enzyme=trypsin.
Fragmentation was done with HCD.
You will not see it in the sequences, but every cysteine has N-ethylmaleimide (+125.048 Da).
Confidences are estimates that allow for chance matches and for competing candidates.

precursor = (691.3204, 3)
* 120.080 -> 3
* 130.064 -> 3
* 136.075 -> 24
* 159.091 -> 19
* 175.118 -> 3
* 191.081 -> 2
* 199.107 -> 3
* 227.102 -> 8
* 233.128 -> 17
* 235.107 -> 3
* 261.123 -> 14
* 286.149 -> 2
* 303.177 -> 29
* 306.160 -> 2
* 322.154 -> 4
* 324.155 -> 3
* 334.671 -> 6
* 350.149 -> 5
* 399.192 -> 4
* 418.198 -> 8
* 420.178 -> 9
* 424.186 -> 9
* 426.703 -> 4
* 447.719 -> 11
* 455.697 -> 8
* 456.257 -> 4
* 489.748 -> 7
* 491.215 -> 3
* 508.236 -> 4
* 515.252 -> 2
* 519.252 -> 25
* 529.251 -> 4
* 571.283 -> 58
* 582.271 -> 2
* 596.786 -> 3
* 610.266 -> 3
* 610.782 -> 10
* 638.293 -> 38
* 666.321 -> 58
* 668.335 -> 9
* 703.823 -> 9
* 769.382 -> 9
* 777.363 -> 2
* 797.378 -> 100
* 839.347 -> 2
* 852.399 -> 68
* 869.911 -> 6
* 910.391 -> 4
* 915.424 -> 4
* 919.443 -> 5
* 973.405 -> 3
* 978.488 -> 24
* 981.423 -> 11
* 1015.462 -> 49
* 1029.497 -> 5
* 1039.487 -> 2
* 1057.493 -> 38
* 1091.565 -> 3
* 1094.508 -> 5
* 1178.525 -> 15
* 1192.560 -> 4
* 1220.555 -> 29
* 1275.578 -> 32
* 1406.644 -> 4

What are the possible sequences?
REGIDPEPYYWFTDQR
Confidence in the match: 99%

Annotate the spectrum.
797.378 = b7; 852.399 = y6; 571.283 = b5; 666.321 = y5; 1015.462 = y7; 638.293 = y9^2; 1057.493 = b9; 1275.578 = y9; 1220.555 = b10; 303.177 = y2; 519.252 = y4; 136.075 = immonium Y; 159.091 = immonium W; 233.128 = int PY-CO; 1178.525 = y8; 261.123 = int PY; 447.719 = b8^2; 610.782 = b10^2; 668.335 = b6; 703.823 = b11^2; 424.186 = int PYY; 769.382 = a7; 227.102 = int PE; 334.671 = b6^2; 350.149 = int YW; 1029.497 = a9; 1406.644 = b11; 426.703 = y6^2; 456.257 = b4; 399.192 = b7^2; 1192.560 = a10; 508.236 = y7^2; 529.251 = b9^2; 322.154 = int YW-CO; 199.107 = int PE-CO; 120.080 = immonium F; 610.266 = int PYYW; 324.155 = int PEP; 175.118 = y1; 286.149 = b2; 1039.487 = b9-H2O; 777.363 = b12^2

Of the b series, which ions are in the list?
b2, b4, b5, b6, b7, b8, b9, b10, b11 and b12.

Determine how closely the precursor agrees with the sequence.
The mass error is -2.0 ppm, as the calculated m/z is 691.3218.

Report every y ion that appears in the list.
y1, y2, y4, y5, y6, y7, y8 and y9.

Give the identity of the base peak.
That peak, m/z 797.378, is b7: the first 7 residues (REGIDPE), charge 1+.